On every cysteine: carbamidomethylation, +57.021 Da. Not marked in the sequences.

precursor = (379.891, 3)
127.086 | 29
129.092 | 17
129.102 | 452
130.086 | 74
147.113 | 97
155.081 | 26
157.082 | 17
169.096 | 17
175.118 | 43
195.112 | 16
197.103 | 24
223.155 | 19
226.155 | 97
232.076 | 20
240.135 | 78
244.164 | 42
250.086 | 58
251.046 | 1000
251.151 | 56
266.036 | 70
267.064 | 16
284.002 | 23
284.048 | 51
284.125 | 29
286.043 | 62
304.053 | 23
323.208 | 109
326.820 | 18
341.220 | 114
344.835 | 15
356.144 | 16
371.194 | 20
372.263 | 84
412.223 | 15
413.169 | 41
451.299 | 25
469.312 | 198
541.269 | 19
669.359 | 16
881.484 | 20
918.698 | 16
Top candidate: KKGPEEKPPK
Conf.: more likely than not, 80%
Other possibilities: KGPEEKPPKK [less likely, 20%]
The evidence is split between these peptides.
Peak assignments for the first candidate:
147.113	y1
244.164	y2
341.220	y3
469.312	y4
881.484	y8
129.102	b2^2
669.359	b6
130.086	y1-NH3
226.155	y2-H2O
323.208	y3-H2O
284.125	internal GPE
356.144	internal PEE
412.223	internal KGPE
413.169	internal GPEE

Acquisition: The sample was taken from Rattus norvegicus. The protease used was trypsin. Which instrument? Q Exactive.